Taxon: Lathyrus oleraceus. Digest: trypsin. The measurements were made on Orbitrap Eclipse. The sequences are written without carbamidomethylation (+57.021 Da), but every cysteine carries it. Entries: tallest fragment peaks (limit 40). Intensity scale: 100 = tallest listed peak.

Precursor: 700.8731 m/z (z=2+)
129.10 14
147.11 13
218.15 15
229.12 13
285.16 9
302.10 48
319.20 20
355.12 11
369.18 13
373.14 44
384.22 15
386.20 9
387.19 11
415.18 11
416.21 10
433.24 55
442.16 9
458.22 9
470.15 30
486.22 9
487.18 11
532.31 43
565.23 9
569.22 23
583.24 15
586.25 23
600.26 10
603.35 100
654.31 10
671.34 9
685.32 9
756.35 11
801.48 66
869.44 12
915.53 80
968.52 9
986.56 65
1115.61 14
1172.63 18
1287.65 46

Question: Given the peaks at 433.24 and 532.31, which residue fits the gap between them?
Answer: A gap of 99.07 fits valine (V), residue mass 99.07.

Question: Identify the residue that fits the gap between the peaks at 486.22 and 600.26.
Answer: The observed gap, 114.04, agrees with the residue mass of asparagine (N), 114.04.

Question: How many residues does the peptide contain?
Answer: The peptide has 14 residues.

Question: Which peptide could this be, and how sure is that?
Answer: IN[Deamidated]GEANVVAVNTAK 99%

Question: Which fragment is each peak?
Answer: y1 +K at 147.11, y2 +A at 218.15, y3 +T at 319.20, y4 +N at 433.24, y5 +V at 532.31, y6 +A at 603.35, y8 +VV at 801.48, y9 +N at 915.53, y10 +A at 986.56, y11 +E at 1115.61, y12 +G at 1172.63, y13 +N[Deamidated] at 1287.65, b2 +IN[Deamidated] at 229.12, b4 +GE at 415.18, b5 +A at 486.22, b6 +N at 600.26, b9 +VVA at 869.44, y1-H2O at 129.10, y4-NH3 at 416.21, b6-NH3 at 583.24, a4 at 387.19, a5 at 458.22, int(ANV) at 285.16, int(N[Deamidated]GE) at 302.10, int(N[Deamidated]GEA) at 373.14, int(ANVV) at 384.22, int(AVNT) at 386.20

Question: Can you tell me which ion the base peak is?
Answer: At m/z 603.35 the ion is y6, which denotes the last 6 residues (AVNTAK), charge 1+.

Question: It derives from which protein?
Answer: NAD(P)-binding domain-containing protein (KIW84_024032, A0A9D4YFR8, Pisum sativum), residues 150 to 163.